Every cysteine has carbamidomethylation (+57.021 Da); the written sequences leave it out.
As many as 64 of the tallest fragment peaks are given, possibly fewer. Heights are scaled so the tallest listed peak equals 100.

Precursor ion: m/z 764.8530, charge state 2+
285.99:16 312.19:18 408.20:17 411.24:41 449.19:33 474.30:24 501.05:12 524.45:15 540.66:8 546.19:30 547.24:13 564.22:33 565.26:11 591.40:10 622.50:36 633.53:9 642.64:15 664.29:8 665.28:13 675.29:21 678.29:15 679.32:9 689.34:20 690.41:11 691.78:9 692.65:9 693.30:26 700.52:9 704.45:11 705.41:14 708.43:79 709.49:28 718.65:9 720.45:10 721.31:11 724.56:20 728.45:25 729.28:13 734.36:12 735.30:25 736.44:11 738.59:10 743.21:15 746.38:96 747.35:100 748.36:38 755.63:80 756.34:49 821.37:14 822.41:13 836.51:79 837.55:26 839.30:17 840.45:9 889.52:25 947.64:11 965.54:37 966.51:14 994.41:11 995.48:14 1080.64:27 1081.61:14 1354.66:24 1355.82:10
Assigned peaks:
836.51 → y7
965.54 → y8
408.20 → b3
564.22 → b4
693.30 → b5
705.41 → y6-H2O
546.19 → b4-H2O
675.29 → b5-H2O
665.28 → a5
755.63 → precursor-H2O++
565.26 → b4 isotope
837.55 → y7 isotope
966.51 → y8 isotope
Sequence: M[+15.9949]M[+15.9949]IRELMDAQMK [0.45]

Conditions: The origin of the sample is Homo sapiens. Recorded for this sample: material: carotid atherosclerotic plaque tissue; clinical group: carotid atherosclerosis; method: SDS-PAGE in-gel tryptic digest, label-free LC-MS/MS; fraction: gel band 6. For digestion, trypsin was used. Method used for fragmentation: CID. Fragment masses are of low resolution, good to about 0.5 m/z.